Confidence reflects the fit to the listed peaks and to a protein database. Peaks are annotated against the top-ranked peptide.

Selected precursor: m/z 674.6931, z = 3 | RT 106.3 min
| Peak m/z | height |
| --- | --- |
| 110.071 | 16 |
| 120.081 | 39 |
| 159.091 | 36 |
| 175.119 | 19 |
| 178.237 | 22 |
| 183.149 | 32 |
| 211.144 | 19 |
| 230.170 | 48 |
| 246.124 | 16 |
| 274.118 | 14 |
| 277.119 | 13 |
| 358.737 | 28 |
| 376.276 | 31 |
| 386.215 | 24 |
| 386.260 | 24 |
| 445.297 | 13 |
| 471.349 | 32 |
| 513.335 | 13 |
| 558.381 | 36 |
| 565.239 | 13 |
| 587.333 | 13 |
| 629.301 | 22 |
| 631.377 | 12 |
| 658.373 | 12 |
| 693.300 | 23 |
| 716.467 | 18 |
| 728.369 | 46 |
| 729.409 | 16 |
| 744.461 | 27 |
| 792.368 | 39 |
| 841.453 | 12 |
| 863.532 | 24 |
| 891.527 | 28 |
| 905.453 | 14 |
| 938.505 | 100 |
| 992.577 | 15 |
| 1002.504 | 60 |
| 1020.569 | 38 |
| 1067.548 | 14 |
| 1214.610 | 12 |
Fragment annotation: 175.119 y1, 565.239 y4, 693.300 y5, 792.368 y6, 905.453 y7, 1002.504 y8, 471.349 b2, 558.381 b3, 744.461 b4, 891.527 b5, 1020.569 b6, 386.215 y3-CH4SO, 274.118 y4-H2O++, 629.301 y5-CH4SO, 728.369 y6-CH4SO, 841.453 y7-CH4SO, 938.505 y8-CH4SO, 1067.548 y9-CH4SO, 1214.610 y10-CH4SO, 716.467 a4, 863.532 a5, 992.577 a6, 183.149 internal-PL-CO, 211.144 internal-PL, 277.119 internal-FE, 445.297 internal-K[TMT6plex]S, 631.377 internal-K[TMT6plex]SW, 120.081 imm F, 159.091 imm W, 230.170 tag ion
Possible peptides: {"LK[TMT6plex]SWFEPLVQDM[Oxidation]QR": "99%"}
Elemental formula: C89[13C]4H145N22[15N]O25S; Theoretical neutral mass: 2021.0607 Da; Matched intensity: 82%; Bonds covered: 10 of 13; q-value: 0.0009; Protein: Apolipoprotein E (NOP53, A0ABI7Y5R7); Residues: 481-494; Taxon: Felis catus; Neutral mass: 2021.057 Da

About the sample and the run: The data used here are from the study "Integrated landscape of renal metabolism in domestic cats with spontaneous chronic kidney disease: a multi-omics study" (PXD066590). Source organism: Felis catus. Sample details: material: kidney medulla. Proteins were proteolysed with trypsin. Source instrument: Orbitrap Fusion Lumos.